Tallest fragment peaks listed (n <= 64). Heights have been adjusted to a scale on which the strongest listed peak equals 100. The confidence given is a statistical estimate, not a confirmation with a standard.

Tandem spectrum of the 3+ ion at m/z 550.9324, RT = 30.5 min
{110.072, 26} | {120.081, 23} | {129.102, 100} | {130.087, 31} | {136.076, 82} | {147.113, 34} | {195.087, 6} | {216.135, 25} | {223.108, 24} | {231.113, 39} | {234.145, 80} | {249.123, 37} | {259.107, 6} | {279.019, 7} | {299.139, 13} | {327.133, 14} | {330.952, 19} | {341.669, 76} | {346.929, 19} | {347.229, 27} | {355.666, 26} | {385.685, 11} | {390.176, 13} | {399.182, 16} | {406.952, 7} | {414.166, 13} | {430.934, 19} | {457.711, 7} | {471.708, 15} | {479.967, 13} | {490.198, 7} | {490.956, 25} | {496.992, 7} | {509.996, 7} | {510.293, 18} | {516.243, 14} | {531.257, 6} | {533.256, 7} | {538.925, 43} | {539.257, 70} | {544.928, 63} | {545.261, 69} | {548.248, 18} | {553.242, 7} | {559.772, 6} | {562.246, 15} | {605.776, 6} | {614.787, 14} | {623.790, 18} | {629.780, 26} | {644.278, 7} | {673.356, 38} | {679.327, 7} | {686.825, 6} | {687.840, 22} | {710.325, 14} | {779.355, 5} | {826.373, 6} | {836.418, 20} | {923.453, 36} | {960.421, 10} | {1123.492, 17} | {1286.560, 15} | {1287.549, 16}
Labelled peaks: y1 147.11; y2 234.15; y3 347.23; y4 510.29; y5 673.36; y6 836.42; y7 923.45; y10 2+ 623.79; y11 2+ 687.84; y1-H2O 129.10; y1-NH3 130.09; y2-H2O 216.14; y10-H2O 2+ 614.79; y11-NH3 2+ 679.33; b2-H2O 259.11; b4-H2O 516.24; b6-H2O 710.33; b6-H2O 2+ 355.67; b7-H2O 2+ 399.18; b8-H2O 960.42; b9-H2O 1123.49; b9-H2O 2+ 562.25; a2 249.12; p-H2O 3+ 544.93; p-NH3 3+ 545.26; internal GH 195.09; internal YY-CO 299.14; internal YY 327.13; internal SYY 414.17; internal YYY 490.20; imm. H 110.07; imm. F 120.08; imm. Y 136.08
Best hit: EFKEGHSYYYISK
Match probability: 0.99
Modified residues: none; Calculated mass: 1649.7726 Da; Order not fixed by the main ion series: E1-F2, E4-H6

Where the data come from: Source species: Homo sapiens. Protease used: trypsin. Precursors were fragmented using HCD.